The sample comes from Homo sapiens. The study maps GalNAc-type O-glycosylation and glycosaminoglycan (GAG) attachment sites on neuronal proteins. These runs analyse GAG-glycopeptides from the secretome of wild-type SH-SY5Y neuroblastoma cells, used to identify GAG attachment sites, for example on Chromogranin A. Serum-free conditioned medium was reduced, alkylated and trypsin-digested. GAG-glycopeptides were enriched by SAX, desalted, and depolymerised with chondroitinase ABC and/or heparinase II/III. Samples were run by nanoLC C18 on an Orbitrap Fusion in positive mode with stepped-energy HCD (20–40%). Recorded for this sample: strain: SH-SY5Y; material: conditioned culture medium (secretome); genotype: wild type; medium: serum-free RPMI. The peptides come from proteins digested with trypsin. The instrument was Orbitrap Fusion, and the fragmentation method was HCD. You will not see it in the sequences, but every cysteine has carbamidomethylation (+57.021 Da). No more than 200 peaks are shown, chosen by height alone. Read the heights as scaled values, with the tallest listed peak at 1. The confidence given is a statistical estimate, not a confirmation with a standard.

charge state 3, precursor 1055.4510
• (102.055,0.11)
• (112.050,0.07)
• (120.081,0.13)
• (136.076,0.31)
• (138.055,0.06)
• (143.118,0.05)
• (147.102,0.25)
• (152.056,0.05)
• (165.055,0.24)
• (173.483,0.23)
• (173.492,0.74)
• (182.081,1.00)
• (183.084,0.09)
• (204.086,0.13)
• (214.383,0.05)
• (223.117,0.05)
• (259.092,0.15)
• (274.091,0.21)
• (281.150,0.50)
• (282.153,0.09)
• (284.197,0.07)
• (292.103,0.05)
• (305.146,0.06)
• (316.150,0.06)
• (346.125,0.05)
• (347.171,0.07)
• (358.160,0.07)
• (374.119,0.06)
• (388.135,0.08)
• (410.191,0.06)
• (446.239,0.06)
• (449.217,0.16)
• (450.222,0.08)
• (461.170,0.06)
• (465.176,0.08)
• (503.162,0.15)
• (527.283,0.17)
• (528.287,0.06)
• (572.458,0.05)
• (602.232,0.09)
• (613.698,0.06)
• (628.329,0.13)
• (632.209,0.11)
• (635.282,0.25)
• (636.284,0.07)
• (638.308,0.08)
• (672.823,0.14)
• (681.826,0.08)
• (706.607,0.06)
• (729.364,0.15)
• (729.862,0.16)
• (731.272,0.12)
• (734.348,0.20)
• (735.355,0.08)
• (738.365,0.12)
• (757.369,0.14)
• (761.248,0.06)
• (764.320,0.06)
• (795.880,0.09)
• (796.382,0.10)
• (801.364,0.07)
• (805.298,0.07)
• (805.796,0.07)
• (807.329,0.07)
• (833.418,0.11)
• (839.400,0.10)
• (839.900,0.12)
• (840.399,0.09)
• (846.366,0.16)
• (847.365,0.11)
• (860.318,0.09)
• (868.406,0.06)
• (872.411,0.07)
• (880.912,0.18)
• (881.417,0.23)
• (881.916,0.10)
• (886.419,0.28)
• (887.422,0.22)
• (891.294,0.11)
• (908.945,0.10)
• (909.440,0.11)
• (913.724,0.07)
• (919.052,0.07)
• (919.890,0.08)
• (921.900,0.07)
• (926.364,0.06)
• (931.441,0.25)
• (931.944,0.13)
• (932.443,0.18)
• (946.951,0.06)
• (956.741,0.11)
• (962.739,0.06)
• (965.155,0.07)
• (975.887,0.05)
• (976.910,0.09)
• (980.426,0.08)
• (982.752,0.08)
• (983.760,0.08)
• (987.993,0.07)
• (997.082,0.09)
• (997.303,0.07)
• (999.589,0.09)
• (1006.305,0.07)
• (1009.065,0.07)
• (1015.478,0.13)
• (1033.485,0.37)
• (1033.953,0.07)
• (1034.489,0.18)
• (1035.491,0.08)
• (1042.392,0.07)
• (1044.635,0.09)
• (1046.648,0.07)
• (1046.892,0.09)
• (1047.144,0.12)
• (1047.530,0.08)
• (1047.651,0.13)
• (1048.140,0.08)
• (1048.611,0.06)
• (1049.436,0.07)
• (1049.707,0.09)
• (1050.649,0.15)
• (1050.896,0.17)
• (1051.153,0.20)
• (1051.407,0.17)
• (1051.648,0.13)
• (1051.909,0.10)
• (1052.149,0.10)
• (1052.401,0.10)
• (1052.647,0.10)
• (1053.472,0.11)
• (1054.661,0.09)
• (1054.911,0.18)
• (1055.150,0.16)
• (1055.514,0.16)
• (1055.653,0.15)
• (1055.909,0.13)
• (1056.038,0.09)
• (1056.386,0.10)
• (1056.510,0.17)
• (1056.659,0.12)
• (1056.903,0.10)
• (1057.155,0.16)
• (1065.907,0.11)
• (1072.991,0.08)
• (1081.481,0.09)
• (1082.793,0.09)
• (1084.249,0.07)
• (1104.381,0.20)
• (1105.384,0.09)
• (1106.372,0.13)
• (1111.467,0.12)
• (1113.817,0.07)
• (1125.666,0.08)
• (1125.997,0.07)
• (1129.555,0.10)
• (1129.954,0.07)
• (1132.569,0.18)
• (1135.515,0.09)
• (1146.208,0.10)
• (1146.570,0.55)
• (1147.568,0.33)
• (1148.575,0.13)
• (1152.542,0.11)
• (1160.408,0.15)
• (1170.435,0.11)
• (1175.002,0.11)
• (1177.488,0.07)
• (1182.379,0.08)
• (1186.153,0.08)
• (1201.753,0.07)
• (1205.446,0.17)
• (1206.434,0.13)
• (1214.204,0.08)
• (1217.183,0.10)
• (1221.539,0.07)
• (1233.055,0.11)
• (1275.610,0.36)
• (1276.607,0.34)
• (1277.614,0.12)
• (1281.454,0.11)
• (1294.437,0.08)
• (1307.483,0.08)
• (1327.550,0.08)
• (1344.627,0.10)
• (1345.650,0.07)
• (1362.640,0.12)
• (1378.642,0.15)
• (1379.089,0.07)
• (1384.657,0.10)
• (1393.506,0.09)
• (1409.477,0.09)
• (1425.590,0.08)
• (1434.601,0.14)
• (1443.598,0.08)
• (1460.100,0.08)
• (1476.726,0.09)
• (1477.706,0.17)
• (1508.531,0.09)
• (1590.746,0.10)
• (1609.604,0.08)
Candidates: {"GLLGDATEEFIESLDSTTDEEEDEEEVY": "90%"}
PTMs: none
Calculated mass: 3163.3252 Da
Matched intensity: 29%
Bond coverage: 14 of 27
Source protein: E3 ubiquitin-protein ligase UBR4 (UBR4, Q5T4S7)
Position in protein: 4446-4473
Organism: Homo sapiens
Peptide ends: one end was not made by the enzyme
Stretches of unproven order: G1-L3, G4-A6, L14-D15, S16-D19, E20-E25
Peak labels: E immonium (102.055); F immonium (120.081); Y immonium (136.076); a2 (143.118); y1 (182.081); y1+i (183.084); y2 (281.150); y2+i (282.153); b3 (284.197); int SLD (316.150); int TDE (346.125); int EEV (358.160); int DEE (374.119); int EEE (388.135); y3 (410.191); int DEEE (503.162); b6 (527.283); b6+i (528.287); b7 (628.329); b8 (757.369); b9-H2O (868.406); b9 (886.419); b9+i (887.422); b10-H2O (1015.478); b10 (1033.485); b10+i (1034.489); b10+2i (1035.491); p-H2O^3 (1049.436); b11 (1146.570); b11+i (1147.568); b11+2i (1148.575); y9 (1170.435); b12 (1275.610); b12+i (1276.607); b12+2i (1277.614); b13-H2O (1344.627); b13 (1362.640); b15 (1590.746)